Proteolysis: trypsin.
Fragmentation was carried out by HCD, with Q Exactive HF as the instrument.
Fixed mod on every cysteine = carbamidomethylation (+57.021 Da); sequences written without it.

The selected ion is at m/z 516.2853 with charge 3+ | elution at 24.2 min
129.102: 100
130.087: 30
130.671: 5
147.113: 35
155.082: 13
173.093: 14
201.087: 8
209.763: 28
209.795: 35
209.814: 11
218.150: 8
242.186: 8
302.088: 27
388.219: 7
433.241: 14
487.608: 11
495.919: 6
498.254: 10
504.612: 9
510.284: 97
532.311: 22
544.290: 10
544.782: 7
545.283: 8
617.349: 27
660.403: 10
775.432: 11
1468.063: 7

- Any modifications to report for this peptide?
  None to report.

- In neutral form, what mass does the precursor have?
  Result 1545.834 Da; calc: (m/z − 1.00728) × 3.

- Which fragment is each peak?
  147.113 [y1], 218.150 [y2], 433.241 [y4], 532.311 [y5], 660.403 [y6], 775.432 [y7], 388.219 [y7++], 617.349 [y11++], 201.087 [b2], 129.102 [y1-H2O], 130.087 [y1-NH3], 544.290 [y10-H2O++], 544.782 [y10-NH3++], 173.093 [a2], 510.284 [p-H2O+++], 242.186 [internal LK], 545.283 [y10-NH3++ isotope]

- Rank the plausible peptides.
  1) EALKQTTDKVNTAK 99%

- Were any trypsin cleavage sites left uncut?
  Missed after K4 and K9; count 2.

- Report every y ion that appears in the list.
  y1, y2, y4, y5, y6, y7 and y11.

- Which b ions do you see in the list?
  b2.